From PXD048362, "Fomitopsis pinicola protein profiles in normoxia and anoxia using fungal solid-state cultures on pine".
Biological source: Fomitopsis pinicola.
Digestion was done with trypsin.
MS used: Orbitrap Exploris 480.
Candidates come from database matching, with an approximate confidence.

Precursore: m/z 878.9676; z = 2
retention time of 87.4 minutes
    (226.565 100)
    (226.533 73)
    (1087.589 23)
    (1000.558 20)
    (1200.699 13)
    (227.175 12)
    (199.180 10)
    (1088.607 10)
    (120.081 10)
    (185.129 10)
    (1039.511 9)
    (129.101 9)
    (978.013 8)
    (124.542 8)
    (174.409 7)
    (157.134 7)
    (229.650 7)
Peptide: ALENELSPLVIMASNR
Confidence in the match: highly likely, 90%
Molecular formula: C75H129N21O25S
Calculated monoisotopic mass: 1755.9189 Da
Mass error: +1.0 ppm
Explained intensity: 22%
Cleavages seen: 4 of 15
Residues the ladder does not order: A1-L2, E3-E5, P8-R16
Peak identities: 157.134 a2; 185.129 b2; 1000.558 y9; 1087.589 y10; 1200.699 y11